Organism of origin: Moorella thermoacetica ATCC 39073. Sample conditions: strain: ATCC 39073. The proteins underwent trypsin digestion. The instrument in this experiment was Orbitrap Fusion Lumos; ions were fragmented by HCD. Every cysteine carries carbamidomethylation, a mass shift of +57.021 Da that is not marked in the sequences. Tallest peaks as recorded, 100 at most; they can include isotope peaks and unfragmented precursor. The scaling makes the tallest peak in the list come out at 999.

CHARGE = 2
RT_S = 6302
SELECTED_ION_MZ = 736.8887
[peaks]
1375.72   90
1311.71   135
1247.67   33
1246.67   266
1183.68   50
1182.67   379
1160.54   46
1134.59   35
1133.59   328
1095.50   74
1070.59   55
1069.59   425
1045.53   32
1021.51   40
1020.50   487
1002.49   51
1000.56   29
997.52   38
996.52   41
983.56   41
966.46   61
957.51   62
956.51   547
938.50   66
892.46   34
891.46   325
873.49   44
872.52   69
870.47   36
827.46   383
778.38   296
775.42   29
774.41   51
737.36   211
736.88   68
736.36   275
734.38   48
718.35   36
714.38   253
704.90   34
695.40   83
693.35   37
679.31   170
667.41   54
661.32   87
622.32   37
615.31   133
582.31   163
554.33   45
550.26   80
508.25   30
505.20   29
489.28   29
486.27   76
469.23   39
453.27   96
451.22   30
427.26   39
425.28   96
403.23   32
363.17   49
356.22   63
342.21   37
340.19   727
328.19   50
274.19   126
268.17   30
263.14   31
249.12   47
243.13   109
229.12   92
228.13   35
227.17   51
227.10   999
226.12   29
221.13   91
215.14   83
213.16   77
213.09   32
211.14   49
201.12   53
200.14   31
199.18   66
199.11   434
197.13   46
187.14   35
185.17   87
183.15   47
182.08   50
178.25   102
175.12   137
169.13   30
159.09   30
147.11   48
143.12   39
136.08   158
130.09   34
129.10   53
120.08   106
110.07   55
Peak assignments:
227.10	b2
340.19	b3
1020.50	y8
199.11	a2
1133.59	y9
891.46	y7
778.38	y6
1246.67	y10
582.31	b5
175.12	y1
243.13	internal EI
453.27	b4
425.28	a4
229.12	internal DL
1375.72	y11
695.40	b6
215.14	internal EI-CO
199.18	internal IL-CO
356.22	internal EIL
201.12	internal LS
227.17	internal IL
1002.49	y8-H2O
1021.51	y8 M+1
1134.59	y9 M+1
892.46	y7 M+1
1247.67	y10 M+1
Leading candidate: PEILEIKDLSCR
Probability correct: 0.70
Close rivals: EPILEIKDLSCR, 0.05
The peaks leave doubt about the order of one residue pair.
Precursor neutral mass: 1471.763 Da